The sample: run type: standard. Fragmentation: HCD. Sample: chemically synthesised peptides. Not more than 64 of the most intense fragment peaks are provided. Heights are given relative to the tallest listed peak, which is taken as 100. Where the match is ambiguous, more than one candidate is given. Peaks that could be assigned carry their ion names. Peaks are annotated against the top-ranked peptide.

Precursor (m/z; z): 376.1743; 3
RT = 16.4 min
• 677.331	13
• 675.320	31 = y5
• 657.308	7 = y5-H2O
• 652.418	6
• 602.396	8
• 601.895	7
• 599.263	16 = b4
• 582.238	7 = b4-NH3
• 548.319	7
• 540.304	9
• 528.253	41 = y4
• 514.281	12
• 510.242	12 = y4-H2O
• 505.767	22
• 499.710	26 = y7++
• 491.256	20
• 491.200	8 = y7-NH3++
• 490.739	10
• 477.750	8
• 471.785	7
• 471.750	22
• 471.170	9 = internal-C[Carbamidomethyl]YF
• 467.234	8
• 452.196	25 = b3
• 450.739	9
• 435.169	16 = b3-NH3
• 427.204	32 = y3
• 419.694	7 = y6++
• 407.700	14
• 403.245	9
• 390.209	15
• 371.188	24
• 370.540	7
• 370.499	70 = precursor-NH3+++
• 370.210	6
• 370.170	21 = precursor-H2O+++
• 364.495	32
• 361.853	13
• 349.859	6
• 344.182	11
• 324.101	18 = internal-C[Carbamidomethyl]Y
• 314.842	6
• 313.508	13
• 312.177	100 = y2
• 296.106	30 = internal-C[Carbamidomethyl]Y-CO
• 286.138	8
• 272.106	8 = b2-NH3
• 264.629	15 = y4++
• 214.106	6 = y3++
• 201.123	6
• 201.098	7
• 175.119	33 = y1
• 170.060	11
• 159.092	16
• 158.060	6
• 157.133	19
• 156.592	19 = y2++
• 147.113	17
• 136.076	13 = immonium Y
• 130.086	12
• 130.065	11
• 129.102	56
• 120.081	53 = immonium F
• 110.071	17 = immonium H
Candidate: KC[Carbamidomethyl]YFTDHR
Match confidence: 99%
Calculated mass: 1125.5026 Da
Intensity explained: 57%
Backbone bonds with an ion: 7 of 7
Precursor neutral mass: 1125.501 Da
Order taken from the database: none